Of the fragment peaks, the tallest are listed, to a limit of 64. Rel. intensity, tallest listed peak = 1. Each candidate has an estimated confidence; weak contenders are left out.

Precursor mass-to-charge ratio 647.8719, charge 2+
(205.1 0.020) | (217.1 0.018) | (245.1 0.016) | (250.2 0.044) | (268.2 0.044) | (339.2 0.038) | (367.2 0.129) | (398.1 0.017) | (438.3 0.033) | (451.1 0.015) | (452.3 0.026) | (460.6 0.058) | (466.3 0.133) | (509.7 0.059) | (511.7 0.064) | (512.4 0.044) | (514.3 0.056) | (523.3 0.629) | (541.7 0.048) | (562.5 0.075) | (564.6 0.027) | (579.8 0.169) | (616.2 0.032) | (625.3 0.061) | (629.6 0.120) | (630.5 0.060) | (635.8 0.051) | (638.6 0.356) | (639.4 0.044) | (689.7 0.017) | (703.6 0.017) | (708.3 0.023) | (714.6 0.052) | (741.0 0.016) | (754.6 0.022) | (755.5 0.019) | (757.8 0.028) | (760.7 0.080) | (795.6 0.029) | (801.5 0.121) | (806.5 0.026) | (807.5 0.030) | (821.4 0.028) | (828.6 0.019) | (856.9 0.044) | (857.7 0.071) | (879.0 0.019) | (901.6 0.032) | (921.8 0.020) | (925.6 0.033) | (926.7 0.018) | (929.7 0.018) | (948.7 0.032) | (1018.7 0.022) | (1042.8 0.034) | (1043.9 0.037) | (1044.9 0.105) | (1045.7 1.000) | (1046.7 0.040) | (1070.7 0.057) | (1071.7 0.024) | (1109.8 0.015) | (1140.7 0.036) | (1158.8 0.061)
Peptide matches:
- K(+8)IPFSPEYVAK(+8): secure
Mods: a heavy SILAC label on K1 and a heavy SILAC label on K11 | Error: -0.9 ppm | Matched intensity: 56% | From protein: ComE operon protein 2 (comEB, A0A0H3K8F5) | Residues: 138-148 | Order taken from the database: P6-E7, Y8-K11
Peak assignments: b2 = 250.2, a4 = 466.3, y9^2+ = 523.3, y10^2+ = 579.8, precursor-H2O^2+ = 638.6, y6 = 714.6, y7 = 801.5, b7 = 807.5, y8 = 948.7, y9 = 1045.7, y9 M+1 = 1046.7, y10 = 1158.8

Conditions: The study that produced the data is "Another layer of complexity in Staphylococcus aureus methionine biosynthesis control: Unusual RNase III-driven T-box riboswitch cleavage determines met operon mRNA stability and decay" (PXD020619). Sample organism: Staphylococcus aureus subsp. aureus str. Newman. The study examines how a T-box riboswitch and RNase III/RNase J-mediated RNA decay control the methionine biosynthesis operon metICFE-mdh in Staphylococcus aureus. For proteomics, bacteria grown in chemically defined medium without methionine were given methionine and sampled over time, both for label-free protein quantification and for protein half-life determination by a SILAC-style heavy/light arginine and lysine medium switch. Proteolytic enzyme: trypsin. Fragment m/z values are accurate only to about 0.5.